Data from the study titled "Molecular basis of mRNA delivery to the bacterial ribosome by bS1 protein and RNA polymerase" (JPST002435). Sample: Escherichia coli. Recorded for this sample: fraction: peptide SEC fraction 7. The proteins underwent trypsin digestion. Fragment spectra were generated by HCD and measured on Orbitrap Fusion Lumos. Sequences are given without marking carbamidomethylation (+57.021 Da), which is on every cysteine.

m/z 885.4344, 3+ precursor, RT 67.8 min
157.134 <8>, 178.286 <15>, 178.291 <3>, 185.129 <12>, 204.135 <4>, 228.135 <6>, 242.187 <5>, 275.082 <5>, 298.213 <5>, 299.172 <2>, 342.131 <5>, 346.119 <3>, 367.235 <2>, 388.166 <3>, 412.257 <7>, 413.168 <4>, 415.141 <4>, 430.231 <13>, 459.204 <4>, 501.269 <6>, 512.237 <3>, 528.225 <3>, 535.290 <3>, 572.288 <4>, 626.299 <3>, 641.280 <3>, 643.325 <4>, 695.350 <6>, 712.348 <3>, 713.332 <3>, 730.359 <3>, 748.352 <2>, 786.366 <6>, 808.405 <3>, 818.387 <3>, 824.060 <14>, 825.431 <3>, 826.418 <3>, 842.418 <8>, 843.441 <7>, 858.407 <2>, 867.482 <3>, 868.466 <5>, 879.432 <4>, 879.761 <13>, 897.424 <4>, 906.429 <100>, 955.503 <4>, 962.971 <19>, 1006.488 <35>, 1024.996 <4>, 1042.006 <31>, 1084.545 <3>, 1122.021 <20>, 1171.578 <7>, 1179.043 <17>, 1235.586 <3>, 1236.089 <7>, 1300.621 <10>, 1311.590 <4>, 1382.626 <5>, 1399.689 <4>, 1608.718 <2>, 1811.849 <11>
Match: LALNCASIPEDAVESELFGHAPEGK
Confidence: almost certain
Calculated mass: 2653.2694 Da
Mass error: +4.5 ppm
Intensity explained: 87%
Cleavages seen: 17 of 24
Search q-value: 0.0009
Protein's organism: Escherichia coli
Peptide ends: one end was not made by the enzyme
Order taken from the database: L1-A2, P9-A12, G19-H20, P22-E23, G24-K25
Identified fragments:
y2: 204.135
y4: 430.231
y5: 501.269
y7: 695.350
y8: 842.418
y9: 955.503
y10: 1084.545
y11: 1171.578
y12: 1300.621
y13: 1399.689
y17: 1811.849
y17(2+): 906.429
y18(2+): 962.971
y19(2+): 1006.488
y20(2+): 1042.006
y21(2+): 1122.021
y22(2+): 1179.043
y22(3+): 786.366
y23(2+): 1235.586
y23(3+): 824.060
b2: 185.129
b3: 298.213
b4: 412.257
b5: 572.288
b6: 643.325
b7: 730.359
b8: 843.441
y17-H2O(2+): 897.424
b6-NH3: 626.299
b7-H2O: 712.348
b7-NH3: 713.332
b8-H2O: 825.431
b8-NH3: 826.418
a2: 157.134
precursor-H2O(3+): 879.432
precursor-NH3(3+): 879.761
int LN: 228.135
int NC: 275.082
int ALN: 299.172
int PED: 342.131
int NCA: 346.119
int LNC: 388.166
int PEDA: 413.168
int ALNC: 459.204
int PEDAV: 512.237
int PEDAVE: 641.280
y23(2+) M+1: 1236.089